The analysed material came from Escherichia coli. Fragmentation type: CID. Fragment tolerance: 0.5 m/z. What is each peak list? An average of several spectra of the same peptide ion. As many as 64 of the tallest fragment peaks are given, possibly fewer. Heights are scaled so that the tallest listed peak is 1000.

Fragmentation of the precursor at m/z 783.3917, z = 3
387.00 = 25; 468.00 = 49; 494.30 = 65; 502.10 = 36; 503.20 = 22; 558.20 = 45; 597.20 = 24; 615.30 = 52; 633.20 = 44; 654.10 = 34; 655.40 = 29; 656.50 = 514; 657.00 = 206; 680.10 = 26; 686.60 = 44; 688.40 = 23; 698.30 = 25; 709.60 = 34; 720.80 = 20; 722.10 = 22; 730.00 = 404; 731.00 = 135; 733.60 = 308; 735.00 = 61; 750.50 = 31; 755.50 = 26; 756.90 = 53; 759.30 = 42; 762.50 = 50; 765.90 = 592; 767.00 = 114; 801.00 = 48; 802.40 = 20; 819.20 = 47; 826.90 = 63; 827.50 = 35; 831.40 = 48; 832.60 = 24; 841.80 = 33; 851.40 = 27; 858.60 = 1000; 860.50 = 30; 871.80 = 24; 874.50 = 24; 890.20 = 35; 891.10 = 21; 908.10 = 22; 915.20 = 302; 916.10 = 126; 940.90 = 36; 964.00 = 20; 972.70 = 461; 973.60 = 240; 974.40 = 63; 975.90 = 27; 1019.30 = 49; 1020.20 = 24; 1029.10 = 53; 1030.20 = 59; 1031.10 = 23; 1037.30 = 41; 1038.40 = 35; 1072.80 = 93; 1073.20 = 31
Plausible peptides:
#1 GFSIDLWAM[Oxidation]PVQRPYNPNAR 99%
PTMs: oxidation on M9
Formula: C106H158N30O29S
Theoretical neutral mass: 2347.1532 Da
Explained intensity: 46%
From protein: Dipeptide-binding protein (dppA, P23847)
Residues: 371-390
Protein's organism: Escherichia coli
Peak assignments: {"831.40": "y7", "656.50": "y11++", "730.00": "y12++", "858.60": "y14++", "915.20": "y15++", "972.70": "y16++", "1072.80": "y18++", "633.20": "b6", "832.60": "y7 isotope"}